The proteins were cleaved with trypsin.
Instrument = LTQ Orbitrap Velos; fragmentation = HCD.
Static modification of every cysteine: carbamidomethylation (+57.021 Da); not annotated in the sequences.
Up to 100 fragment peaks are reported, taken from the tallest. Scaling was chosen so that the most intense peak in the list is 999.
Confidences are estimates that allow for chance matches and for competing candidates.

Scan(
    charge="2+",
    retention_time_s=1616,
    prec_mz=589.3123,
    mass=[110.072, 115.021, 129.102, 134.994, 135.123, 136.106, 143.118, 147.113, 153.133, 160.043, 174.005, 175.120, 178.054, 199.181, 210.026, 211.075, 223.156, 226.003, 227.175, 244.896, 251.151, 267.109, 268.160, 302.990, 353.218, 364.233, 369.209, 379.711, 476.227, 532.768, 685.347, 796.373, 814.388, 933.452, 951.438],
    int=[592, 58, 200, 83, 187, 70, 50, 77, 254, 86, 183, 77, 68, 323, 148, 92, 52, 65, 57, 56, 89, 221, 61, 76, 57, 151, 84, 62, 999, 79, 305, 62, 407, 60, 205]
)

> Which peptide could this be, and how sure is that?
* ILHESTQTDK[Label:13C(6)] (prob. 0.99)

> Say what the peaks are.
- 153.13: y1 +K[Label:13C(6)]
- 268.16: y2 +D
- 369.21: y3 +T
- 685.35: y6 +STQ
- 814.39: y7 +E
- 951.44: y8 +H
- 476.23: y8^2
- 532.77: y9^2 +L
- 227.18: b2 +IL
- 364.23: b3 +H
- 135.12: y1-18
- 136.11: y1-17
- 796.37: y7-18
- 199.18: a2
- 223.16: LH-28 internal
- 251.15: LH internal
- 267.11: HE internal
- 110.07: imm(H)

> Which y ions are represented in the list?
y1, y2, y3, y6, y7, y8 and y9.

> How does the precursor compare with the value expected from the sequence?
The m/z calculates to 589.3114, so the error is +1.6 ppm.

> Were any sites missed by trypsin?
Zero.